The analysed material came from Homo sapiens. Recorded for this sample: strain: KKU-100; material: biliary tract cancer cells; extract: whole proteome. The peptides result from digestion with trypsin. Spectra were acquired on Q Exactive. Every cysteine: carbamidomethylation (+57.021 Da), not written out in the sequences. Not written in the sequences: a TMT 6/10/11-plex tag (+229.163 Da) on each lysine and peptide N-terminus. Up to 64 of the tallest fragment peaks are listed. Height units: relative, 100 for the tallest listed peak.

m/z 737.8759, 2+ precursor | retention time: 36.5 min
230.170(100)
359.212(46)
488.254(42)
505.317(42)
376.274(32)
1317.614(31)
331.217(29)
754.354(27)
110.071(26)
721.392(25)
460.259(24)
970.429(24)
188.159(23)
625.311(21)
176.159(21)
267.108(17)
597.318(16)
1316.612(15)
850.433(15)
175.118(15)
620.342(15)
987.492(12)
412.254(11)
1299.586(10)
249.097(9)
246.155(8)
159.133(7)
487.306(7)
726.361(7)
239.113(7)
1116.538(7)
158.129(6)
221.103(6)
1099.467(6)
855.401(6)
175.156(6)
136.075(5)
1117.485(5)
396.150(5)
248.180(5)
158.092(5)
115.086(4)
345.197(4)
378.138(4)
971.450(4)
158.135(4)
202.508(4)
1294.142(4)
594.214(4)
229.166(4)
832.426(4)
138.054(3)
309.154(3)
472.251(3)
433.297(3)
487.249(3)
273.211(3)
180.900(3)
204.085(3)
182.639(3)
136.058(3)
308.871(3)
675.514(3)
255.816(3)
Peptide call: EEHETDEK (prob. 99%)
Modified residues: only the fixed ones
Molecular formula: C56[13C]8H101N13[15N]2O24
Monoisotopic mass: 1473.7353 Da
Mass error: +1.3 ppm
Intensity explained: 69%
Backbone bonds with an ion: 7 of 7
From protein: U2 snRNP-associated SURP motif-containing protein (U2SURP, O15042)
Position in protein: 146-153
Organism: Homo sapiens
Measured neutral mass: 1473.737 Da
Order taken from the database: none
Identified fragments: 376.274 -> y1; 505.317 -> y2; 620.342 -> y3; 721.392 -> y4; 850.433 -> y5; 987.492 -> y6; 1116.538 -> y7; 359.212 -> b1; 488.254 -> b2; 625.311 -> b3; 754.354 -> b4; 855.401 -> b5; 970.429 -> b6; 1099.467 -> b7; 487.306 -> y2-H2O; 832.426 -> y5-H2O; 331.217 -> a1; 460.259 -> a2; 597.318 -> a3; 726.361 -> a4; 239.113 -> int EH-CO; 249.097 -> int EH-H2O; 267.108 -> int EH; 378.138 -> int EHE-H2O; 396.150 -> int EHE; 110.071 -> imm(H); 230.170 -> tag ion